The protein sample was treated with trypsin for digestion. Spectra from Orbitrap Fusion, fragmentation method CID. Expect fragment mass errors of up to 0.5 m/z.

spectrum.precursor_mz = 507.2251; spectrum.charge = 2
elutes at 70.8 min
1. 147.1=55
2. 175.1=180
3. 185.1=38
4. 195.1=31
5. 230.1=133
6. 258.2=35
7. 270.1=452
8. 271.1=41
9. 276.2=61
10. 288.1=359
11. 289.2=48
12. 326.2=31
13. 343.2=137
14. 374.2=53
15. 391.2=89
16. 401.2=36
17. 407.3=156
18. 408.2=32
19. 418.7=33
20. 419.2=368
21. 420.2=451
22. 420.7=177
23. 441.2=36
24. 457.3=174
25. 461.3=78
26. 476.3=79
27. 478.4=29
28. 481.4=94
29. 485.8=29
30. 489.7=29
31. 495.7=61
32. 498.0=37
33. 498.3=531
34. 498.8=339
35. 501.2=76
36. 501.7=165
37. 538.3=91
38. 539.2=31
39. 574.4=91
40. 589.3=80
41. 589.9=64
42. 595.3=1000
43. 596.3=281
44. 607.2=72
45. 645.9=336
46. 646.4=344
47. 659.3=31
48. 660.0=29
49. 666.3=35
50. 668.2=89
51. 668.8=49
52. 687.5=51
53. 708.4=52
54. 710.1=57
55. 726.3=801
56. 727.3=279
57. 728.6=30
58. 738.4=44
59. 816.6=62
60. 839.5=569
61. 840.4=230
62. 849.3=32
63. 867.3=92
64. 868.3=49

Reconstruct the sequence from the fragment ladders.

With m/z 507.2251 and charge 2+, the precursor has a neutral mass of 1012.436 Da.

y ladder, read from the C-terminal end, beginning with water plus a proton (19.018):
y2 276.2: +257.2 = tentatively A + W, or C(+57.02) + P, or E + K/Q, or R + T, order unknown
y3 407.3: +131.1 = M
y4 538.3: +131.0 = M
y5 595.3: +57.0 = G
y6 726.3: +131.0 = M
y7 839.5: +113.2 = L/I
Taking the last y ion from MH+ leaves 173.9 = possibly S + S

Series: b; read from: N-terminus; start: a proton (1.007):
b2 175.1: +174.1 = possibly S + S
b3 288.1: +113.0 = L/I
b4 419.2: +131.1 = M
b5 476.3: +57.1 = G
b6 607.2: +130.9 = M
b7 738.4: +131.2 = M
b8 867.3: +128.9 = E
Step from the final b ion to the whole peptide (MH+ - H2O): 128.1 = K/Q

Reading, N- to C-terminus: [174.1]LMGMME(K/Q) (unresolved stretches are given as masses). L = Leu or Ile.

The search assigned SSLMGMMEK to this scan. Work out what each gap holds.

174.1 = SS (calculated 174.064)
Its calculated mass is 1012.439 Da, and the precursor gives 1012.436.

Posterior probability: 0.99
Interpreted peaks:
595.3  y5
726.3  y6
839.5  y7
498.3  p-H2O^2
420.2  y7^2
419.2  b4
288.1  b3
596.3  y5 iso1
727.3  y6 iso1
840.4  y7 iso1
175.1  b2
407.3  y3
867.3  b8
538.3  y4
589.3  b6-H2O
476.3  b5
607.2  b6
276.2  y2
708.4  y6-H2O
868.3  b8 iso1
738.4  b7
401.2  b4-H2O
258.2  y2-H2O
408.2  y3 iso1
849.3  b8-H2O
539.2  y4 iso1